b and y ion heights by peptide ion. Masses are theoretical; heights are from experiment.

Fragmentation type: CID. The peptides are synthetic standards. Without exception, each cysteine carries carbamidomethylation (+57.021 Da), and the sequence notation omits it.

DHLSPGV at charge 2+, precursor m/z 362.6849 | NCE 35
[118.086,12] (y1)
[175.108,7] (y2)
[227.108,1] (b4(2+))
[253.093,3] (b2)
[272.160,87] (y3)
[275.635,1] (b5(2+))
[304.145,6] (b6(2+))
[359.193,1] (y4)
[366.177,6] (b3)
[453.209,100] (b4)
[472.277,1] (y5)
[550.262,8] (b5)
[607.283,80] (b6)

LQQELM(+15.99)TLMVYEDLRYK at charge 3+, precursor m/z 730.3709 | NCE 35
[242.150,6] (b2)
[290.184,1] (y4(2+))
[310.176,1] (y2)
[347.698,1] (y5(2+))
[370.208,1] (b3)
[412.219,1] (y6(2+))
[466.277,1] (y3)
[493.751,1] (y7(2+))
[499.251,1] (b4)
[543.285,1] (y8(2+))
[579.361,1] (y4)
[608.805,1] (y9(2+))
[612.335,1] (b5)
[665.347,1] (y10(2+))
[694.388,1] (y5)
[715.871,2] (y11(2+))
[759.371,1] (b6)
[789.389,5] (y12(2+))
[823.431,1] (y6)
[845.931,9] (y13(2+))
[860.418,1] (b7)
[910.452,20] (y14(2+))
[940.468,1] (b15(2+))
[974.481,100] (y15(2+))
[986.494,1] (y7)
[1022.000,1] (b16(2+))
[1038.511,1] (y16(2+))
[1085.563,1] (y8)
[1104.543,1] (b9)
[1203.611,1] (b10)
[1216.603,1] (y9)
[1329.687,1] (y10)
[1366.675,1] (b11)
[1430.735,1] (y11)
[1610.744,1] (b13)

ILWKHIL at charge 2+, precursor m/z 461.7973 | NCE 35
[132.102,1] (y1)
[227.175,22] (b2)
[245.186,9] (y2)
[271.178,1] (b4(2+))
[339.708,6] (b5(2+))
[348.713,17] (y5(2+))
[382.245,32] (y3)
[396.250,56] (b6(2+))
[405.255,71] (y6(2+))
[413.255,3] (b3)
[510.340,11] (y4)
[541.350,2] (b4)
[678.409,26] (b5)
[696.419,100] (y5)
[791.493,12] (b6)
[809.503,14] (y6)

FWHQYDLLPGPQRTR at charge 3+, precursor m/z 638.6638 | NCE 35
[236.111,1] (b3(2+))
[276.167,1] (y2)
[300.140,1] (b4(2+))
[329.193,1] (y5(2+))
[334.155,7] (b2)
[357.704,1] (y6(2+))
[406.230,15] (y7(2+))
[432.268,1] (y3)
[439.185,1] (b6(2+))
[462.772,3] (y8(2+))
[471.214,15] (b3)
[495.727,1] (b7(2+))
[519.314,40] (y9(2+))
[552.269,1] (b8(2+))
[560.326,1] (y4)
[576.828,5] (y10(2+))
[599.273,8] (b4)
[657.379,2] (y5)
[658.359,44] (y11(2+))
[677.833,1] (b11(2+))
[714.401,13] (y6)
[722.389,69] (y12(2+))
[762.336,2] (b5)
[790.918,100] (y13(2+))
[811.453,3] (y7)
[819.912,1] (b13(2+))
[870.436,1] (b14(2+))
[877.363,12] (b6)
[883.958,3] (y14(2+))
[924.537,1] (y8)
[990.447,2] (b7)
[1037.621,1] (y9)
[1103.531,3] (b8)
[1152.648,1] (y10)

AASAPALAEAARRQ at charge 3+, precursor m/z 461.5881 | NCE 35
[143.081,5] (b2)
[147.076,1] (y1)
[152.092,1] (y2(2+))
[230.114,2] (b3)
[230.143,2] (y3(2+))
[265.662,1] (y4(2+))
[301.151,2] (b4)
[301.180,2] (y5(2+))
[303.178,1] (y2)
[365.701,1] (y6(2+))
[398.203,1] (b5)
[401.220,2] (y7(2+))
[457.762,1] (y8(2+))
[469.241,1] (b6)
[493.281,2] (y9(2+))
[541.807,53] (y10(2+))
[577.325,11] (y11(2+))
[582.325,2] (b7)
[601.353,1] (y5)
[618.844,4] (b13(2+))
[620.841,100] (y12(2+))
[653.362,1] (b8)
[656.360,4] (y13(2+))
[730.395,1] (y6)
[782.404,1] (b9)
[801.433,1] (y7)
[914.517,1] (y8)
[924.479,1] (b11)

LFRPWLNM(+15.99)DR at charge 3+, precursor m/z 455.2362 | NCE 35
[175.119,4] (y1)
[209.134,1] (b3(2+))
[219.094,1] (y3(2+))
[261.160,9] (b2)
[276.116,10] (y4(2+))
[290.146,5] (y2)
[332.658,7] (y5(2+))
[350.700,8] (b5(2+))
[407.242,55] (b6(2+))
[417.261,6] (b3)
[437.181,21] (y3)
[464.264,8] (b7(2+))
[474.224,9] (y7(2+))
[514.314,1] (b4)
[537.781,6] (b8(2+))
[551.224,51] (y4)
[552.274,100] (y8(2+))
[595.295,6] (b9(2+))
[625.809,80] (y9(2+))
[664.308,5] (y5)
[700.393,15] (b5)
[813.477,8] (b6)
[850.388,1] (y6)
[927.520,1] (b7)
[947.440,1] (y7)

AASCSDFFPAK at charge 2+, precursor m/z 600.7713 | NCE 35
[218.150,4] (y2)
[230.114,6] (b3)
[305.173,1] (y5(2+))
[315.203,59] (y3)
[390.144,7] (b4)
[406.203,4] (y7(2+))
[462.271,24] (y4)
[477.176,13] (b5)
[486.218,23] (y8(2+))
[529.734,79] (y9(2+))
[565.253,28] (y10(2+))
[592.203,100] (b6)
[609.340,13] (y5)
[724.366,24] (y6)
[739.272,9] (b7)
[811.398,70] (y7)
[886.340,41] (b8)
[971.429,26] (y8)
[983.393,5] (b9)
[1054.430,14] (b10)
[1058.461,25] (y9)
[1129.498,1] (y10)

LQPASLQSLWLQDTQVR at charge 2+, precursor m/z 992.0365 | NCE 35
[339.203,1] (b3)
[402.246,1] (y3)
[410.240,1] (b4)
[497.272,3] (b5)
[503.294,4] (y4)
[523.275,1] (y8(2+))
[610.356,2] (b6)
[618.321,6] (y5)
[623.333,1] (y10(2+))
[687.362,1] (y11(2+))
[738.414,2] (b7)
[746.379,11] (y6)
[787.420,1] (y13(2+))
[822.939,1] (y14(2+))
[825.446,2] (b8)
[859.463,14] (y7)
[871.465,100] (y15(2+))
[935.495,3] (y16(2+))
[938.531,12] (b9)
[1045.542,19] (y8)
[1124.610,7] (b10)
[1158.627,4] (y9)
[1237.694,5] (b11)
[1245.659,10] (y10)
[1365.753,3] (b12)
[1373.717,6] (y11)
[1480.779,2] (b13)
[1486.801,2] (y12)
[1573.833,3] (y13)
[1581.827,1] (b14)
[1644.870,1] (y14)
[1709.886,1] (b15)
[1741.923,4] (y15)
[1808.954,1] (b16)

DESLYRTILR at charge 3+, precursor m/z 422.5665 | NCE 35
[175.119,1] (y1)
[201.147,1] (y3(2+))
[245.077,22] (b2)
[251.671,1] (y4(2+))
[288.203,6] (y2)
[329.722,2] (y5(2+))
[332.109,3] (b3)
[382.682,3] (b6(2+))
[401.287,1] (y3)
[411.253,22] (y6(2+))
[433.206,1] (b7(2+))
[445.193,1] (b4)
[467.795,9] (y7(2+))
[489.748,2] (b8(2+))
[502.335,10] (y4)
[511.311,100] (y8(2+))
[575.833,1] (y9(2+))
[608.256,1] (b5)
[764.357,1] (b6)
[821.499,1] (y6)
[865.405,1] (b7)

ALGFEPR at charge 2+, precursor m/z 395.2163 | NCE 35
[175.119,1] (y1)
[185.128,41] (b2)
[242.150,5] (b3)
[272.172,10] (y2)
[274.645,1] (y4(2+))
[303.156,3] (y5(2+))
[359.698,8] (y6(2+))
[401.214,9] (y3)
[518.261,4] (b5)
[548.283,8] (y4)
[605.304,100] (y5)
[615.314,1] (b6)
[718.388,1] (y6)

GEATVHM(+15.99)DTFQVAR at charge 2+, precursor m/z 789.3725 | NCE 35
[246.156,5] (y2)
[258.108,4] (b3)
[345.224,7] (y3)
[359.156,5] (b4)
[371.663,1] (b7(2+))
[418.717,1] (y7(2+))
[429.177,1] (b8(2+))
[458.225,6] (b5)
[473.283,11] (y4)
[479.700,1] (b9(2+))
[492.234,2] (y8(2+))
[553.235,1] (b10(2+))
[560.764,79] (y9(2+))
[595.283,36] (b6)
[610.298,14] (y10(2+))
[617.264,1] (b11(2+))
[620.352,15] (y5)
[660.822,33] (y11(2+))
[666.798,1] (b12(2+))
[696.340,78] (y12(2+))
[702.317,1] (b13(2+))
[721.399,42] (y6)
[742.319,12] (b7)
[760.862,48] (y13(2+))
[836.426,44] (y7)
[857.346,20] (b8)
[958.393,5] (b9)
[983.461,56] (y8)
[1105.462,7] (b10)
[1120.520,100] (y9)
[1219.589,8] (y10)
[1233.521,8] (b11)
[1320.636,2] (y11)
[1332.589,9] (b12)
[1391.674,1] (y12)
[1403.626,8] (b13)

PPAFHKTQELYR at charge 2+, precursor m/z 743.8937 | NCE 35
[266.150,4] (b3)
[338.182,5] (y2)
[339.690,1] (b6(2+))
[390.214,1] (b7(2+))
[405.211,1] (y6(2+))
[413.218,11] (b4)
[451.266,14] (y3)
[454.243,4] (b8(2+))
[469.259,5] (y7(2+))
[537.788,8] (y8(2+))
[550.277,12] (b5)
[575.306,3] (b10(2+))
[580.309,7] (y4)
[611.322,7] (y9(2+))
[646.841,10] (y10(2+))
[656.838,7] (b11(2+))
[678.372,19] (b6)
[695.367,100] (y11(2+))
[708.367,20] (y5)
[779.420,2] (b7)
[809.415,31] (y6)
[907.478,1] (b8)
[937.510,25] (y7)
[1036.521,10] (b9)
[1074.569,28] (y8)
[1149.605,4] (b10)
[1221.637,9] (y9)
[1292.675,6] (y10)
[1312.668,10] (b11)
[1389.727,3] (y11)